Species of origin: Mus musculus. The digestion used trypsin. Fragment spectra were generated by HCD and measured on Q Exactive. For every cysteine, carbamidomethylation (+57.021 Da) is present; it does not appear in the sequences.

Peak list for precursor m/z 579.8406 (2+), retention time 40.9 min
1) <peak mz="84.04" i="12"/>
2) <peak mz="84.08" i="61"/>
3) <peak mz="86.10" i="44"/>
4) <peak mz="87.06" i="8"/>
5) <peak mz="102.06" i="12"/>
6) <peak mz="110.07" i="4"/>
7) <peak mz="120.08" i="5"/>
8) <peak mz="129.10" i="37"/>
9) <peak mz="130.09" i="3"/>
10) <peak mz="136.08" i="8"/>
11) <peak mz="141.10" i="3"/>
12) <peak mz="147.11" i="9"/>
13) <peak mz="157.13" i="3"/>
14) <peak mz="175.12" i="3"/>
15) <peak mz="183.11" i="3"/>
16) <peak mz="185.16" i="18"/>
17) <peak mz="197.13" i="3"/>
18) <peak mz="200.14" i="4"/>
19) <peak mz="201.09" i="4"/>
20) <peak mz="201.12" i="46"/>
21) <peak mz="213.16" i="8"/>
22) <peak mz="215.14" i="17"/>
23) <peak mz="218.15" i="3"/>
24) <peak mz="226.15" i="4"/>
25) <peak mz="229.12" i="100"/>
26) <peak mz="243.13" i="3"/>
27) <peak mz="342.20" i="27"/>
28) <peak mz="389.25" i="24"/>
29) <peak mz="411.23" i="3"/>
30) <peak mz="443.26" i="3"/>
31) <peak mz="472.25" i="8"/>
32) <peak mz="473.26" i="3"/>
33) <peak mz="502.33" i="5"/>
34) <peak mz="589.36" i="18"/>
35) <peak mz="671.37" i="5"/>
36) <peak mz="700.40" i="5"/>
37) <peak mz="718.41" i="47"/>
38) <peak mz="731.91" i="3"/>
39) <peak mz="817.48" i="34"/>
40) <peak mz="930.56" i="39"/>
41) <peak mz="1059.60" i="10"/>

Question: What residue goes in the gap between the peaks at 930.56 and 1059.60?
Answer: Taking the difference yields 129.04, in agreement with glutamate (E), residue mass 129.04.

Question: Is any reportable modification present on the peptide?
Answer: Yes. Mods: a diglycine remnant of ubiquitin on K8.

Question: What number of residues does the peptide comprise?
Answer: Length: 9 residues.

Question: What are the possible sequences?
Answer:
  VELVESLK(gg)K, probability 0.99

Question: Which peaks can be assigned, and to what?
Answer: 84.04: immonium E-H2O; 84.08: immonium K-NH3; 86.10: immonium L/I; 102.06: immonium E; 129.10: y1-H2O; 130.09: y1-NH3; 147.11: y1; 185.16: internal LV-CO; 201.12: a2; 213.16: internal LV; 215.14: internal EL-CO; 229.12: b2; 243.13: internal EL; 342.20: b3; 389.25: y2; 443.26: internal SLK(gg); 502.33: y3; 589.36: y4; 700.40: y5-H2O; 718.41: y5; 817.48: y6; 930.56: y7; 1059.60: y8

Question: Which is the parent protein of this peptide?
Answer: Lipid droplet-regulating VLDL assembly factor AUP1 (Aup1, P70295), residues 136 to 144.

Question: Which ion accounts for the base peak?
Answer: m/z 229.12: b2, the first 2 residues (VE), charge 1+.

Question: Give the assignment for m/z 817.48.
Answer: The signal at m/z 817.48 corresponds to y6, namely the last 6 residues (VESLKK), charge 1+.

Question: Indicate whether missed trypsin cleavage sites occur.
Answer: No missed cleavages.